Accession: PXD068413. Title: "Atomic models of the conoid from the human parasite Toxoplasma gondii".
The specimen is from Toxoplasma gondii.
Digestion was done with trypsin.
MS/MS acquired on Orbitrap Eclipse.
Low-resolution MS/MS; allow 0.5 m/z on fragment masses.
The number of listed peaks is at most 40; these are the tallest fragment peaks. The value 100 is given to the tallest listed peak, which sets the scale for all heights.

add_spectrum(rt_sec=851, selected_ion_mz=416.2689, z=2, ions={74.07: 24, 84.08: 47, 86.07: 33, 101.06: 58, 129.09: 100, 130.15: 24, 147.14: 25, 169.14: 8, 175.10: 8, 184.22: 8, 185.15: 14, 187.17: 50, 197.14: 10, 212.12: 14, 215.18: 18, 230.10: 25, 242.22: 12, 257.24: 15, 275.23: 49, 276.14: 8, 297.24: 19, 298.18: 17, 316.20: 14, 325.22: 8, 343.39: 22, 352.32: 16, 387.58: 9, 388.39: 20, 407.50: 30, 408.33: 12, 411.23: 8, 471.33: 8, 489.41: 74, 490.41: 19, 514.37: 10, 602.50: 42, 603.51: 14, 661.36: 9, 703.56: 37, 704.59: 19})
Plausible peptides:
1. GATLTIKK (99%)
Formula: C37H70N10O11 | Calculated mass: 830.5226 Da | Mass error: +0.8 ppm | Cleavages seen: 6 of 7 | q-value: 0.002 | Residues the ladder does not order: G1-A2
Peak labels:
147.14 y1
275.23 y2
388.39 y3
489.41 y4
602.50 y5
703.56 y6
352.32 y6^2
129.09 b2
230.10 b3
257.24 y2-H2O
471.33 y4-H2O
212.12 b3-H2O
325.22 b4-H2O
101.06 a2
407.50 precursor-H2O^2
86.07 immonium L/I
490.41 y4 M+1
603.51 y5 M+1
704.59 y6 M+1